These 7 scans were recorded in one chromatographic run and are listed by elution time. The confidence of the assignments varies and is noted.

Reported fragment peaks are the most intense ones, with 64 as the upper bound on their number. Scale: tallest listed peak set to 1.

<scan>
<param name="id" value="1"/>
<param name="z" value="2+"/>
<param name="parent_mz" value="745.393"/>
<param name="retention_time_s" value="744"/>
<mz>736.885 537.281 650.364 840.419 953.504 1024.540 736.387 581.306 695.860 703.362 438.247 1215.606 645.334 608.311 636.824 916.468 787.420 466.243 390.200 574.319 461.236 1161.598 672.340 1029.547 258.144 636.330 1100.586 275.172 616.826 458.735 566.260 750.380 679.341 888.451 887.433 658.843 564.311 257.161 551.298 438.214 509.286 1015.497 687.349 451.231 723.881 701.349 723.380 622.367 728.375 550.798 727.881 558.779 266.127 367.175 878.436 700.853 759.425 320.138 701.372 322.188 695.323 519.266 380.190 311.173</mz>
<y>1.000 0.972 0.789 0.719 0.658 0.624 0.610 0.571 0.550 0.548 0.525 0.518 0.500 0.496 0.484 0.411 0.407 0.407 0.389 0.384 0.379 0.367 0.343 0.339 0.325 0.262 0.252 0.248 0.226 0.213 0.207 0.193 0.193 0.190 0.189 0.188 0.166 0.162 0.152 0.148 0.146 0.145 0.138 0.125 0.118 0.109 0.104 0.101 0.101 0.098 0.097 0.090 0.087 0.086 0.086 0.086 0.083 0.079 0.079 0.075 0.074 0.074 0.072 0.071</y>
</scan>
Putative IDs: {"VTQHAIHELADQK": "99%"}
Fragment ions:
257.161 → y2-H2O+
258.144 → y2-NH3+
266.127 → internal QH
275.172 → y2+
311.173 → b3-H2O+
322.188 → internal HAI
367.175 → internal TQH
380.190 → internal IHE
390.200 → y3+
438.247 → a4+
451.231 → internal AIHE
458.735 → b8++
461.236 → y4+
466.243 → b4+
509.286 → a5+
519.266 → b5-H2O+
537.281 → b5+
550.798 → b10++
574.319 → y5+
581.306 → y10++
608.311 → b11++
622.367 → a6+
636.330 → y11-H2O++
636.824 → y11-NH3++
645.334 → y11++
650.364 → b6+
672.340 → b12++
687.349 → y12-NH3++
695.860 → y12++
703.362 → y6+
736.387 → precursor-H2O++
736.885 → precursor-NH3++
759.425 → a7+
787.420 → b7+
840.419 → y7+
916.468 → b8+
953.504 → y8+
1024.540 → y9+
1029.547 → b9+
1100.586 → b10+
1161.598 → y10+
1215.606 → b11+

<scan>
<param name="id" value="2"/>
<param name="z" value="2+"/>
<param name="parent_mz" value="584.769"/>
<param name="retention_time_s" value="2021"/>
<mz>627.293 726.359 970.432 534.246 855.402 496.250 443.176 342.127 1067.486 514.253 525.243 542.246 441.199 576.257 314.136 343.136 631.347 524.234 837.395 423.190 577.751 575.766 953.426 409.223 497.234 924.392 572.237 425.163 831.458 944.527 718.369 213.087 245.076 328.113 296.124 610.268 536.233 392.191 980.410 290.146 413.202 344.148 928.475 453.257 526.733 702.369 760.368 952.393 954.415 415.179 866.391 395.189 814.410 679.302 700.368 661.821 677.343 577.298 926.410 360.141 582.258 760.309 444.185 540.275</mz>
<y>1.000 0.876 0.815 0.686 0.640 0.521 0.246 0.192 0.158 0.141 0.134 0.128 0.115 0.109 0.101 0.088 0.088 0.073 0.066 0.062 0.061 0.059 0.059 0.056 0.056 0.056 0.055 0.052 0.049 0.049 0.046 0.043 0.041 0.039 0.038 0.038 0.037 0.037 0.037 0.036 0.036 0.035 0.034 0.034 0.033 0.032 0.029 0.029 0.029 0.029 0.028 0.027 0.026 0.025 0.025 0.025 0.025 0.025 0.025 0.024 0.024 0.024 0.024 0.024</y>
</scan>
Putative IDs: {"TPDEVMSYAR": "99%"}
Fragment ions:
213.087 → internal PD
245.076 → internal DE
296.124 → b3-H2O+
314.136 → b3+
344.148 → internal DEV
392.191 → y3-NH3+
409.223 → y3+
425.163 → b4-H2O+
441.199 → internal PDEV
443.176 → b4+
496.250 → y4+
514.253 → a5+
524.234 → b5-H2O+
525.243 → y9-H2O++
534.246 → y9++
542.246 → b5+
572.237 → internal PDEVM
575.766 → precursor-H2O++
576.257 → precursor-NH3++
610.268 → y5-NH3+
627.293 → y5+
726.359 → y6+
760.309 → b7+
837.395 → y7-H2O+
855.402 → y7+
970.432 → y8+
1067.486 → y9+

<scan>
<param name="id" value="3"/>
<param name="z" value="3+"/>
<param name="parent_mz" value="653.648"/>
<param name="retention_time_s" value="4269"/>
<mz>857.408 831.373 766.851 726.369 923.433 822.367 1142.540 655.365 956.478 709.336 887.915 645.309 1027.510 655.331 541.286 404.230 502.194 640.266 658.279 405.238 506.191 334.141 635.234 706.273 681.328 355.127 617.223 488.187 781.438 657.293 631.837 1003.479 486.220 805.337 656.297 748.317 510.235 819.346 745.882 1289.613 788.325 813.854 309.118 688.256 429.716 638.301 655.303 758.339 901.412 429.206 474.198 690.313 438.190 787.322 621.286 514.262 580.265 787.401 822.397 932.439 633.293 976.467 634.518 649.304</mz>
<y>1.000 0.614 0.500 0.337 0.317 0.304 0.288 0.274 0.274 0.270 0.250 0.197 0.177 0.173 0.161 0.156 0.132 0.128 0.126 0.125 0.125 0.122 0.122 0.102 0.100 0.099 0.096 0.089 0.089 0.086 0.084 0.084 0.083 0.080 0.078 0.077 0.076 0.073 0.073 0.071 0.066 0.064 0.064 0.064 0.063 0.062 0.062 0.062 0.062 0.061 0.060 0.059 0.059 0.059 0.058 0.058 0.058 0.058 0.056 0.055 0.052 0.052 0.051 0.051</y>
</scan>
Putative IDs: {"IAIENGAFDAVMADHWAK": "90%"}
Fragment ions:
334.141 → internal AFD
404.230 → y3+
541.286 → y4+
638.301 → y5-H2O+
709.336 → y6-H2O+
758.339 → y14-NH3++
766.851 → y14++
822.367 → y15-H2O++
831.373 → y15++
887.915 → y16++
923.433 → y17++

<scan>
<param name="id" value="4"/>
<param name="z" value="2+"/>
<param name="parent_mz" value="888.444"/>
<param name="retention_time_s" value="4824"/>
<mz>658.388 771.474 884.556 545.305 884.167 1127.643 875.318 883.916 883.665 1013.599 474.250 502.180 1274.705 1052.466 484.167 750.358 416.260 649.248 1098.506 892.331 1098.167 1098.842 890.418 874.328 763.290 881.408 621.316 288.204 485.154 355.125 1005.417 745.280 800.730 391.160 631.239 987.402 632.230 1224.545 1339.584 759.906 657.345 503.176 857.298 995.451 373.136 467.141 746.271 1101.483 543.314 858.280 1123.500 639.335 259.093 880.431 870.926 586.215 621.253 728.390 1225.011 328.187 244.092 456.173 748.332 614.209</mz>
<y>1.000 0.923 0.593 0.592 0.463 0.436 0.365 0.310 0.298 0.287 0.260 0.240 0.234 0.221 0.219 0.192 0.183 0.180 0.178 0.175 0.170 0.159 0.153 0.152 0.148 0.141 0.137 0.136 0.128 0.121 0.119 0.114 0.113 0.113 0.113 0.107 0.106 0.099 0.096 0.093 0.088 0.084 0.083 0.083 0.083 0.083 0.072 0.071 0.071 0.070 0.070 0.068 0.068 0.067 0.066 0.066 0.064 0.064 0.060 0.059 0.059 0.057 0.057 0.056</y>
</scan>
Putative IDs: {"EENEFNEIILEQLR": "99%"}
Fragment ions:
244.092 → internal EN
259.093 → b2+
288.204 → y2+
355.125 → b3-H2O+
373.136 → b3+
391.160 → internal NEF
416.260 → y3+
484.167 → b4-H2O+
485.154 → b4-NH3+
502.180 → b4+
545.305 → y4+
621.253 → a5+
631.239 → b5-H2O+
649.248 → b5+
658.388 → y5+
745.280 → b6-H2O+
763.290 → b6+
771.474 → y6+
874.328 → b7-H2O+
884.556 → y7+
892.331 → b7+
987.402 → b8-H2O+
1005.417 → b8+
1013.599 → y8+
1101.483 → b9-NH3+
1127.643 → y9+
1274.705 → y10+

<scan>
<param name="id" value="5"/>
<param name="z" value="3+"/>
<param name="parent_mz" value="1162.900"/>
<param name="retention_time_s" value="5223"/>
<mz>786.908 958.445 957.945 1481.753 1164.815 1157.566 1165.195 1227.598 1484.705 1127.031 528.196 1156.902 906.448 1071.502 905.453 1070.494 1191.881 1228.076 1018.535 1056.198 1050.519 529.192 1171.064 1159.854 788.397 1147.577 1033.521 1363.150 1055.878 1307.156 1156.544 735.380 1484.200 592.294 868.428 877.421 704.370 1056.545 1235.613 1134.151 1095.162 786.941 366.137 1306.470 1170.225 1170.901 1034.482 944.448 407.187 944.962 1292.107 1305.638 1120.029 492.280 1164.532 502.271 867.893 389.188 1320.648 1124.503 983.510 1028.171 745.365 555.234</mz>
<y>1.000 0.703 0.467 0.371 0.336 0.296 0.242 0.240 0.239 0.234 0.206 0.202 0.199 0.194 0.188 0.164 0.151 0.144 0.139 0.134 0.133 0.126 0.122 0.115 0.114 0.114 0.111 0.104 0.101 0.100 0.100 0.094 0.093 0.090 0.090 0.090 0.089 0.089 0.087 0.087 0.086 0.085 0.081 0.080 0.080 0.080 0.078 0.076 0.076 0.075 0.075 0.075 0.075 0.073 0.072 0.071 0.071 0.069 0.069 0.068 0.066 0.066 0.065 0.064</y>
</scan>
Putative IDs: {"GYSVLGWNRPGFGESSGYPGALSEINSIDAVMR": "90%"}
Fragment ions:
389.188 → b4-H2O+
407.187 → b4+
502.271 → b5-H2O+
704.370 → y6+
745.365 → b7-H2O+
786.908 → y15++
867.893 → b17-NH3++
868.428 → y16++
877.421 → b8+
905.453 → y8+
906.448 → y8+ isotope
957.945 → b18++
958.445 → b18++ isotope
1018.535 → y9+
1033.521 → b9+
1070.494 → b21++
1127.031 → b22++
1147.577 → y10+
1156.902 → precursor-H2O+++
1227.598 → y24++
1305.638 → y25++
1484.200 → y28++
1484.705 → y28++ isotope

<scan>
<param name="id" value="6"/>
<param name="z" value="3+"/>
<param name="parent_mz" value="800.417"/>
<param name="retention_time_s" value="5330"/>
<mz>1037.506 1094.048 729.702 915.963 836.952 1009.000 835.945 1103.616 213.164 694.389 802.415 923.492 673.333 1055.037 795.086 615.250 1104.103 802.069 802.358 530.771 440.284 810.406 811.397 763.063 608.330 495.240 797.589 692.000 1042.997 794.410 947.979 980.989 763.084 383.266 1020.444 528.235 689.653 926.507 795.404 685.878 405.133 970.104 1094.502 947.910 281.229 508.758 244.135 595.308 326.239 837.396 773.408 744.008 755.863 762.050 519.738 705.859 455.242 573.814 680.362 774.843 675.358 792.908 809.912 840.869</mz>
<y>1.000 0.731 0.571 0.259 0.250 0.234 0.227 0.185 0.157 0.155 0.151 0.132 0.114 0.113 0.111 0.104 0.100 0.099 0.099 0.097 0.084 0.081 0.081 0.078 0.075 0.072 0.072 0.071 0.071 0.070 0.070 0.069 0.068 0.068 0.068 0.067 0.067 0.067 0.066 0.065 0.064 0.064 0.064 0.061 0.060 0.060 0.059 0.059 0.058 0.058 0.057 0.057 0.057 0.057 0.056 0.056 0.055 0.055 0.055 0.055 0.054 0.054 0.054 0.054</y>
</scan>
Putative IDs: {"LVIGGEC(cam)PLSLWHLAMLSSSTK": "90%"}
Fragment ions:
326.239 → b3+
383.266 → b4+
440.284 → b5+
729.702 → y20+++
794.410 → precursor-H2O+++
835.945 → y15++
915.963 → y16++
1009.000 → y18++
1037.506 → y19++
1094.048 → y20++

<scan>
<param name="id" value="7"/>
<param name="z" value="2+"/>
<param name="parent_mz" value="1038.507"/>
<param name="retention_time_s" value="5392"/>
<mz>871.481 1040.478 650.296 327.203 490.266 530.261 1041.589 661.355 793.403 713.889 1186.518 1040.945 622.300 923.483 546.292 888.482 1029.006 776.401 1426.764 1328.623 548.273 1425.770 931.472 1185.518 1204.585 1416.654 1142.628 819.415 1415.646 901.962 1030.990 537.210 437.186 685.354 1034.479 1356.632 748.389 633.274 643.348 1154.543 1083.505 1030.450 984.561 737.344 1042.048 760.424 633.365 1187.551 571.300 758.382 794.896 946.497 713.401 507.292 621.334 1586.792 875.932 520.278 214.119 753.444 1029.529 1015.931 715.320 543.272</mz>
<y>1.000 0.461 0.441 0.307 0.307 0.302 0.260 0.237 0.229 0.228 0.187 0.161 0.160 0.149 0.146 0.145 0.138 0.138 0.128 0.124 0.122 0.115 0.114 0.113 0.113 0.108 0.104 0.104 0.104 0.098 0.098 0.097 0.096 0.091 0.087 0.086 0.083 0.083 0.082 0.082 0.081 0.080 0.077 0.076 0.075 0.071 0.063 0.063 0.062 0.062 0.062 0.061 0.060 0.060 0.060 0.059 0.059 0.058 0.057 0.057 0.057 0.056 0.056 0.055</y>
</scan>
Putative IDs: {"GLETFLSSSAC(cam)YTLEEIR": "45%", "GLETFLSSSAC(cam)YTLEELR": "45%"}
Mass alone cannot separate the I and L versions.
Fragment ions (top candidate):
520.278 → a5+
530.261 → b5-H2O+
546.292 → y4+
548.273 → b5+
633.365 → a6+
643.348 → b6-H2O+
661.355 → b6+
748.389 → b7+
760.424 → y6+
923.483 → y7+
1083.505 → y8+
1154.543 → y9+
1328.623 → y11+
1415.646 → y12+
1416.654 → y12+ isotope

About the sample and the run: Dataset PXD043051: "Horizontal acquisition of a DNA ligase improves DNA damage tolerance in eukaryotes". Species: Adineta vaga. Experimental condition: material: whole animal soluble protein extract. For digestion, trypsin was used. These spectra were measured on timsTOF Pro.